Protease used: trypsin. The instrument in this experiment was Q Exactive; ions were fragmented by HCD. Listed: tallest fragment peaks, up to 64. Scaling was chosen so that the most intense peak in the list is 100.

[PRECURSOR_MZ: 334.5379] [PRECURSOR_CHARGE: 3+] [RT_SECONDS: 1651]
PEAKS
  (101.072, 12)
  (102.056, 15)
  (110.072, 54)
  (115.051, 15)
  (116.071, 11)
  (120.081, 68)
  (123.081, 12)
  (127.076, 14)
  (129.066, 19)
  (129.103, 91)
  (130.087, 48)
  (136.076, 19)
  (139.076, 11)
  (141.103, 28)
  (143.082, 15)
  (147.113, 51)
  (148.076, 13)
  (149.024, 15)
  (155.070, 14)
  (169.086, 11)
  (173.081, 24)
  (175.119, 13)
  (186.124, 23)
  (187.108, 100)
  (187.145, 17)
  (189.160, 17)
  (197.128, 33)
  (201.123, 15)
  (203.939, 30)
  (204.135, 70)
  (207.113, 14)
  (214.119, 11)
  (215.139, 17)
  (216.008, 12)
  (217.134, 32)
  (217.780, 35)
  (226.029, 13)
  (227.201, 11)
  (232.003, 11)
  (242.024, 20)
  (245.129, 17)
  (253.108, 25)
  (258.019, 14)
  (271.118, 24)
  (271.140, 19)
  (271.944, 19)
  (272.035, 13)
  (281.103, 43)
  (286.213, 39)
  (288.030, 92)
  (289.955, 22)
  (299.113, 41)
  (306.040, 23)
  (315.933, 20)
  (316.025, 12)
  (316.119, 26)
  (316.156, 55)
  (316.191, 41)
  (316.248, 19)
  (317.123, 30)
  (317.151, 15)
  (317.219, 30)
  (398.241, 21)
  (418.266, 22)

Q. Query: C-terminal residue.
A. Residue: lysine (K).

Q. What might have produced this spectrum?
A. IK[+114.0429]EVTLGK
Estimated probability: 0.99
Runners-up: none

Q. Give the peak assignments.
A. imm. E = 102.056; y1-H2O = 129.103; y1-NH3 = 130.087; y1 = 147.113; y2-H2O = 186.124; y2-NH3 = 187.108; y4-NH3²⁺ = 201.123; y2 = 204.135; y3 = 317.219; y4 = 418.266

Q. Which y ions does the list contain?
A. y1, y2, y3 and y4.

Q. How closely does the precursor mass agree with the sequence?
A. The expected m/z is 334.5378, making the error +0.2 ppm.

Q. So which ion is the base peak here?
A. It is y2-NH3 at m/z 187.108: the last 2 residues (GK), charge 1+ after loss of ammonia.